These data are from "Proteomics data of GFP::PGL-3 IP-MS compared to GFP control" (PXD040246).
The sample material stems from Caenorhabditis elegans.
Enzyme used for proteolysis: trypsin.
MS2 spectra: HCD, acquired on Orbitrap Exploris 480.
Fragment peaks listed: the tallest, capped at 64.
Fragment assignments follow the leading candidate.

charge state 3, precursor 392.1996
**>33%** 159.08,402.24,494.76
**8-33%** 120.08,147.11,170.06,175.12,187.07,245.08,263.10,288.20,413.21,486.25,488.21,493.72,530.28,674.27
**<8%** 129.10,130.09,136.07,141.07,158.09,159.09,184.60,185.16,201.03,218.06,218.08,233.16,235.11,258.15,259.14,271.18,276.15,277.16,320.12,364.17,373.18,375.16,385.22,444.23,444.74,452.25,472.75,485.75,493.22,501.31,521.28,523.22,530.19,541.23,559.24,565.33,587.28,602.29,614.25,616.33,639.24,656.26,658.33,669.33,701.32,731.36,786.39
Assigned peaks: 158.09 y1-NH3, 159.08 a2, 175.12 y1, 187.07 b2, 271.18 y2-NH3, 288.20 y2, 373.18 TRD internal, 385.22 y3-NH3, 402.24 y3, 485.75 y8-H2O^2, 486.25 y8-NH3^2, 488.21 TRDD internal, 494.76 y8^2, 501.31 y4, 521.28 y9-H2O^2, 530.28 y9^2, 559.24 b5, 616.33 y5, 656.26 b6-H2O, 674.27 b6, 731.36 y6
Peptide call: DATRDDVNLR
Certainty: 0.99
Molecular formula: C46H79N17O19 | Calculated mass: 1173.5738 Da | Error: +2.7 ppm | Cleavages seen: 8 of 9 | From protein: Eukaryotic translation initiation factor 4E-3 (ife-3, O61955) | Taxon: Caenorhabditis elegans